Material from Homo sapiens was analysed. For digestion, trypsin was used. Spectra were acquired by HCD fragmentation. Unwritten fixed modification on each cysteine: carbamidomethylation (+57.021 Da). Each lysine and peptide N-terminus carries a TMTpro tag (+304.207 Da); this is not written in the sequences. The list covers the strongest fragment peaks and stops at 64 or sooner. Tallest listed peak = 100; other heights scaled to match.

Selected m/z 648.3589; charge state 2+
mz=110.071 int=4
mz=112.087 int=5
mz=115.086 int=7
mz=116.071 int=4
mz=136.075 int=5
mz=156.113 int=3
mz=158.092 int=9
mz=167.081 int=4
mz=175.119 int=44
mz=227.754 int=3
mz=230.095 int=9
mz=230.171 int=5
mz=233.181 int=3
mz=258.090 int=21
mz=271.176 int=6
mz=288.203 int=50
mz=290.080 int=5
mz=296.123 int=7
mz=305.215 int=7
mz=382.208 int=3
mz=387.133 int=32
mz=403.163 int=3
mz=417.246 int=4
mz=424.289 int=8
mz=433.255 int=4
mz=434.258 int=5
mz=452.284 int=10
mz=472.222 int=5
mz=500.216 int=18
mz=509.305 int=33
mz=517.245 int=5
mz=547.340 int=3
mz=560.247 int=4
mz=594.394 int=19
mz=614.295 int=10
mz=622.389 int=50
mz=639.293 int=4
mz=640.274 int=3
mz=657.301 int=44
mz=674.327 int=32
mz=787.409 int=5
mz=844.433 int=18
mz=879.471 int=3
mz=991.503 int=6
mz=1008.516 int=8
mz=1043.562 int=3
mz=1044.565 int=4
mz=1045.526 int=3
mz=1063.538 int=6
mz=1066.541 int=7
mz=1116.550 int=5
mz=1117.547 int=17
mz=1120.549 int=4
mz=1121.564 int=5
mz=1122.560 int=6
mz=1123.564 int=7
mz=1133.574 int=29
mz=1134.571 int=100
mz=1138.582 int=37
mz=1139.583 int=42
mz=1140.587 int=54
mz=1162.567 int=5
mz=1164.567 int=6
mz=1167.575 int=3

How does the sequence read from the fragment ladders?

A precursor at m/z 648.3589 with charge 2+ means a neutral mass of 1294.703 Da.

y series, read from the C-terminus, starting from water plus a proton (19.018):
y1 175.119: +156.101 = R
y2 288.203: +113.084 = L/I
y3 417.246: +129.043 = E
y5 674.327: +257.081 = maybe C(+57.02) + P; order not shown
y6 787.409: +113.082 = L/I
y7 844.433: +57.024 = G
MH+ exceeds the last y ion by 451.28, corresponding to F with the terminal +304.21

b-ion ladder, read starting at the N-terminus, from a single proton (1.007):
b1 452.284: +451.277 = F with the terminal +304.21
b2 509.305: +57.021 = G
b3 622.389: +113.084 = L/I
b5 879.471: +257.082 = maybe C(+57.02) + P, or E + Q; order not shown
b6 1008.516: +129.045 = E
Remaining mass between the last b ion and MH+ - H2O: 269.18 = maybe L/I + R; order not shown

These steps get as far as FGL<257.082>ELR, leaving the gaps open. L is written for L/I.

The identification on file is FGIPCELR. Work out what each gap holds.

- PC[+57.0215]: calculated 257.083, observed 257.082
The peptide's calculated mass is 1294.703 Da.

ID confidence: almost certain
Labelled peaks:
mz,ion
288.203,y(2)
622.389,b(3)
657.301,y(5)-NH3
175.119,y(1)
509.305,b(2)
387.133,int PCE
674.327,y(5)
594.394,a(3)
844.433,y(7)
500.216,int IPCE
452.284,b(1)
158.092,y(1)-NH3
424.289,a(1)
1008.516,b(6)
305.215,tag ion
271.176,y(2)-NH3
112.087,Imm-R-NH3
787.409,y(6)
417.246,y(3)
560.247,y(4)-NH3
403.163,int CEL
879.471,b(5)